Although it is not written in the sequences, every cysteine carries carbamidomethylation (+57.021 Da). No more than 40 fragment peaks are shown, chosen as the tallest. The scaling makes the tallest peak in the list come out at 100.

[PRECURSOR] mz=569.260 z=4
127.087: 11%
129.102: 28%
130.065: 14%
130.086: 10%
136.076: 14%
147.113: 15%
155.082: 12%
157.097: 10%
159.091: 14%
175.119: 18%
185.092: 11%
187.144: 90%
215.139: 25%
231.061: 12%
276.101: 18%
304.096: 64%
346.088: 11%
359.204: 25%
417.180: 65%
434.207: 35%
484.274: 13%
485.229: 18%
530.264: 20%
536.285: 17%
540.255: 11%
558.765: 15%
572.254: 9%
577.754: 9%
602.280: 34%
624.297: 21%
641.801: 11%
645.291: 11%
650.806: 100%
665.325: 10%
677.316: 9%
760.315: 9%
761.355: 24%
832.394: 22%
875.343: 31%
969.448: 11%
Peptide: (+43.01)-MEIIDDDVPSFHAHGYQEK
Assignment confidence: fairly high
Modifications: carbamylation on the N-terminus; Bond coverage: 14 of 18; From protein: Beta-crystallin B2 (CRYBB2, P43320); Position in protein: 122-140; Species: Homo sapiens; Stretches of unproven order: M1-E2, G15-E18
Interpreted peaks: {"y1 +K": 147.113, "y5": 624.297, "y6 +H": 761.355, "y7 +A": 832.394, "y8 +H": 969.448, "y8(2+)": 485.229, "y9(2+) +F": 558.765, "y10(2+) +S": 602.280, "y11(2+) +P": 650.806, "y11(3+)": 434.207, "b2 +(+43.01)-ME": 304.096, "b3 +I": 417.180, "b4 +I": 530.264, "b5 +D": 645.291, "b6 +D": 760.315, "b7 +D": 875.343, "y1-H2O": 129.102, "y1-NH3": 130.086, "y11-H2O(2+)": 641.801, "a2": 276.101, "internal PS-CO": 157.097, "internal PS": 185.092, "internal DD": 231.061, "internal DDD": 346.088, "internal PSFHA": 540.255, "internal PSFHAH": 677.316, "immonium Y": 136.076}

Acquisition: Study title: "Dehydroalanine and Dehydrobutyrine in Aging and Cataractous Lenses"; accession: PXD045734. Taxonomy: Homo sapiens. Sample details: material: lens fiber cells; extract: urea-insoluble fraction; lens region: cortex. The digest was prepared with trypsin. Peptides were fragmented with HCD and the spectra were recorded on Q Exactive.